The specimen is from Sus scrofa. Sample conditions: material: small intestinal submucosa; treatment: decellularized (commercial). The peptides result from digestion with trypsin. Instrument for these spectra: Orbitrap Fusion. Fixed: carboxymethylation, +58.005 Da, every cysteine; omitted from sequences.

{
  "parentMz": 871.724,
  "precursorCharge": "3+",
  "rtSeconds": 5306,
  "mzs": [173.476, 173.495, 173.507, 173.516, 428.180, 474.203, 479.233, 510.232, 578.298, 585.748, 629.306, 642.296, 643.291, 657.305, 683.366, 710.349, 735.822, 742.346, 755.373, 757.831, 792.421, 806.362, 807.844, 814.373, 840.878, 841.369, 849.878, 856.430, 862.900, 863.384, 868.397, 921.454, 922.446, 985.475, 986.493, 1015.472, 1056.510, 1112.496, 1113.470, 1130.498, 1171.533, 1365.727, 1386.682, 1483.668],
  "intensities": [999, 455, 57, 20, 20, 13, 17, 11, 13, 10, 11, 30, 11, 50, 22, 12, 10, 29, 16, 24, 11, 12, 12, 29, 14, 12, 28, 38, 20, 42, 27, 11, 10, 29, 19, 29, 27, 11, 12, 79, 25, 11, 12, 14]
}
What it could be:
#1 GSIHDFPNFDPSQDAETLYNAM[Oxidation]K | 99%
Elemental formula: C114H165N29O40S | Calculated mass: 2612.1489 Da | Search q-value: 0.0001 | Order not fixed by the main ion series: G1-D5, P7-N8, P11-Q13, N20-K23
Labelled peaks: 479.233 [y4], 510.232 [b5], 578.298 [y5-CH4SO], 629.306 [a6], 642.296 [y5], 657.305 [b6], 710.349 [y13-CH4SO²⁺], 742.346 [y13²⁺], 755.373 [y6], 856.430 [y7], 868.397 [b8], 985.475 [y8], 1015.472 [b9], 1056.510 [y9], 1112.496 [b10-H2O], 1113.470 [b10-NH3], 1130.498 [b10], 1171.533 [y10], 1483.668 [y13]